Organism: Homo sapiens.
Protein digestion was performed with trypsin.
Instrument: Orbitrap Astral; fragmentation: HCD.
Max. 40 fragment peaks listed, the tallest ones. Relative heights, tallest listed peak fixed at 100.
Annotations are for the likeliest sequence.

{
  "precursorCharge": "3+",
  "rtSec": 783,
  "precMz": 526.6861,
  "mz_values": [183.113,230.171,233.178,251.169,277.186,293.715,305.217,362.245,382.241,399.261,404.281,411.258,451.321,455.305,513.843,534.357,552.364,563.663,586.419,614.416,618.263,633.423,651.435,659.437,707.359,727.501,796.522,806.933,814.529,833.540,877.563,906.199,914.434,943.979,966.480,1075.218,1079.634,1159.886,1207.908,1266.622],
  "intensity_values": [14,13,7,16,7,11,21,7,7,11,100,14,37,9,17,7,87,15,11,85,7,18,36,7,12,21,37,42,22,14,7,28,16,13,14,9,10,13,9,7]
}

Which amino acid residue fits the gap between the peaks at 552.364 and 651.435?
Gap 99.071: valine (V), residue mass 99.068.

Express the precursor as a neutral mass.
With 1.00728 as the proton mass, (m/z − 1.00728) × 3 = 1577.036 Da.

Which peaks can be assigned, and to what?
  404.281 b1
  411.258 PLIS internal
  451.321 y1
  534.357 y2-H2O
  552.364 y2
  586.419 a3
  614.416 b3
  633.423 y3-H2O
  651.435 y3
  727.501 b4
  796.522 b5-H2O
  814.529 b5
  833.540 y5-H2O

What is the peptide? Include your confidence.
[TMTpro]-VPLISIVTK[TMTpro] [confident]

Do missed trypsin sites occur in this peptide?
There are none.

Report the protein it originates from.
Cytochrome P450 2U1 (CYP2U1, Q7Z449), residues 153 to 161.

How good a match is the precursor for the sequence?
We calculate m/z 526.6877, so the error is -3.1 ppm.